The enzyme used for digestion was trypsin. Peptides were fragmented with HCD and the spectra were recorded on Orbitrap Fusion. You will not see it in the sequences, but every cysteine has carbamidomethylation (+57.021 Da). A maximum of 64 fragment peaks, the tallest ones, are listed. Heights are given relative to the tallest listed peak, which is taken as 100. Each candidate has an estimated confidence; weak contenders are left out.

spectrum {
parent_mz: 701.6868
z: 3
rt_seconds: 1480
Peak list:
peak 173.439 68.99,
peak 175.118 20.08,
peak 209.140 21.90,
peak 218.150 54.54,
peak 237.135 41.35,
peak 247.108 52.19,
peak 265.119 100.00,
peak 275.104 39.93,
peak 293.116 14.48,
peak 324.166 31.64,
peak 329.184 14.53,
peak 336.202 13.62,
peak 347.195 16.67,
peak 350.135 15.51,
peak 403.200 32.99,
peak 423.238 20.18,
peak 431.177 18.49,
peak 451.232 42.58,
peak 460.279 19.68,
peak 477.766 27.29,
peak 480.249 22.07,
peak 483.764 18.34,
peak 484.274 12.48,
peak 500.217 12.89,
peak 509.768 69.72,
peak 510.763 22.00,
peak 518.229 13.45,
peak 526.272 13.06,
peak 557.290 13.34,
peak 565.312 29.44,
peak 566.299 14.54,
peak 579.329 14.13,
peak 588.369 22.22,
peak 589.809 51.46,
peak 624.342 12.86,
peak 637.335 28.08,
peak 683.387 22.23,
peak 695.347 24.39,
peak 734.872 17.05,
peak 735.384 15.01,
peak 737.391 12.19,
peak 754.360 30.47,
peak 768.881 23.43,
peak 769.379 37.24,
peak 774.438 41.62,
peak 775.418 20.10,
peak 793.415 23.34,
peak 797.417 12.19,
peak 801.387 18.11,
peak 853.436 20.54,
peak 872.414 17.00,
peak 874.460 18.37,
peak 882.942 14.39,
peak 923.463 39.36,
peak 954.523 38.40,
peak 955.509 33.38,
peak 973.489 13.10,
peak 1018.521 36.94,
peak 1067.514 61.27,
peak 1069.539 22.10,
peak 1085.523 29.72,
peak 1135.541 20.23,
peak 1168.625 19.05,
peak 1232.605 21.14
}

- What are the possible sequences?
  EYGVSVHVVDPM[+15.9949]ADKIEAK
Posterior probability: 0.99

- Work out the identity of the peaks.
  218.150 y2+ | 347.195 y3+ | 460.279 y4+ | 588.369 y5+ | 774.438 y7+ | 1018.521 y9+ | 509.768 y9++ | 1232.605 y11+ | 734.872 y13++ | 293.116 b2+ | 350.135 b3+ | 1085.523 b10+ | 329.184 y3-H2O+ | 954.523 y9-CH4SO+ | 477.766 y9-CH4SO++ | 1168.625 y11-CH4SO+ | 775.418 y14-H2O++ | 275.104 b2-H2O+ | 518.229 b5-H2O+ | 754.360 b7-H2O+ | 853.436 b8-H2O+ | 1067.514 b10-H2O+ | 265.119 a2+ | 324.166 int. SVH | 336.202 int. VHV | 423.238 int. VSVH | 451.232 int. HVVD

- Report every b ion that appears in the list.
  b2, b3 and b10.

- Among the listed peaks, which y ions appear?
  y2, y3, y4, y5, y7, y9, y11 and y13.